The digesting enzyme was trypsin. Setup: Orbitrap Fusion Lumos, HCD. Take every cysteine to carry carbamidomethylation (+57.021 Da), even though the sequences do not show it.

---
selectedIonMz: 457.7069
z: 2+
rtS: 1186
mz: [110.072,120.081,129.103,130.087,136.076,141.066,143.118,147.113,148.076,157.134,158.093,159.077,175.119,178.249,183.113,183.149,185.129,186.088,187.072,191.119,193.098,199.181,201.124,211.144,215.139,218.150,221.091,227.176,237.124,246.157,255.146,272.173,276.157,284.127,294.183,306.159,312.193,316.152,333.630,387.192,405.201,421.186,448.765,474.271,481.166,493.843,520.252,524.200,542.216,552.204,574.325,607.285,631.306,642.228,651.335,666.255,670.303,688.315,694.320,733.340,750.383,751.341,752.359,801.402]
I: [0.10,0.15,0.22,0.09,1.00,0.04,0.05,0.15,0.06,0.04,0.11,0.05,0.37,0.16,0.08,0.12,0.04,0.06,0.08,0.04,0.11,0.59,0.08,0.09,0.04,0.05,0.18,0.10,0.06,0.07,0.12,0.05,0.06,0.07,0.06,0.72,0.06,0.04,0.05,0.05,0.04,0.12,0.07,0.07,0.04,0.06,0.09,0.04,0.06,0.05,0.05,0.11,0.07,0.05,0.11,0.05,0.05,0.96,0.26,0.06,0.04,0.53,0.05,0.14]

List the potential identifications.
YGSSVN[+0.9840]MR (confidence 99%)

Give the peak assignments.
136.076 = immonium Y, 306.159 = y2, 751.341 = y7, 175.119 = y1, 694.320 = y6, 221.091 = b2, 421.186 = y3, 607.285 = y5, 193.098 = a2, 158.093 = y1-NH3, 520.252 = y4

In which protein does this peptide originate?
5-hydroxybenzimidazole synthase BzaA (bzaA, Q2RHR4), residues 134 to 141; it is shared, with other genes numbering 2.

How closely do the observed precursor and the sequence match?
A theoretical m/z of 457.7055 puts the error at +3.1 ppm.

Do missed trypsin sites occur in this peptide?
No missed cleavages.